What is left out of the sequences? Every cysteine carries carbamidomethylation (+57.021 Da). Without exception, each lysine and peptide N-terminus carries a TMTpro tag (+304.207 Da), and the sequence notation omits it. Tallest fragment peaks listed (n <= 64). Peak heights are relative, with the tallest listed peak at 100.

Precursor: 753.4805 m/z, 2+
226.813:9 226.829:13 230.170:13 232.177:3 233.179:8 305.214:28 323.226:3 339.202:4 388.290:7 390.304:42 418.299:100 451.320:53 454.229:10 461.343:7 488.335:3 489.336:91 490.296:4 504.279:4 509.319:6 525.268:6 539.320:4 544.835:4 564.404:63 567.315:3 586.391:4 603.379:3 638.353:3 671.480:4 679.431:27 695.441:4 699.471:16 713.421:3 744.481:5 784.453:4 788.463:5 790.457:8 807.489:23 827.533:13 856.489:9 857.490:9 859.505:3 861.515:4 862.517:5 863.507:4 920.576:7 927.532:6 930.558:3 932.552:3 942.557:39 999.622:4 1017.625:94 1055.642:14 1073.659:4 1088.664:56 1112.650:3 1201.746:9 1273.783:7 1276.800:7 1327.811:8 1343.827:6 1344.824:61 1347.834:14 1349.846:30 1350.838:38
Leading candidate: IAPLQDLK
ID confidence: 99%
Modified residues: only the fixed ones
Precursor mass error: -0.6 ppm
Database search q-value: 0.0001
Taxon: Bdellovibrio bacteriovorus
Order taken from the database: none
Marked peaks: 451.320 = y(1) | 564.404 = y(2) | 679.431 = y(3) | 807.489 = y(4) | 920.576 = y(5) | 1017.625 = y(6) | 509.319 = y(6)(2+) | 1088.664 = y(7) | 544.835 = y(7)(2+) | 418.299 = b(1) | 489.336 = b(2) | 586.391 = b(3) | 699.471 = b(4) | 827.533 = b(5) | 942.557 = b(6) | 1055.642 = b(7) | 790.457 = y(4)-17 | 999.622 = y(6)-18 | 390.304 = a(1) | 461.343 = a(2) | 671.480 = a(4) | 744.481 = precursor-18(2+) | 339.202 = int PLQ | 454.229 = int PLQD | 567.315 = int PLQDL | 305.214 = tag ion

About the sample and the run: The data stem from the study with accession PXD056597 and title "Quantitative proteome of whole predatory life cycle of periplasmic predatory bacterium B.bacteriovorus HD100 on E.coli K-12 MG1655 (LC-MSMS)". The sample was prepared from Bdellovibrio bacteriovorus HD100. The sample: strain: HD100 and K-12 MG1655; material: cell pellet; genotype: wild type; medium: Ca/HEPES buffer. Digested with trypsin. Acquisition was done on Orbitrap Fusion Lumos.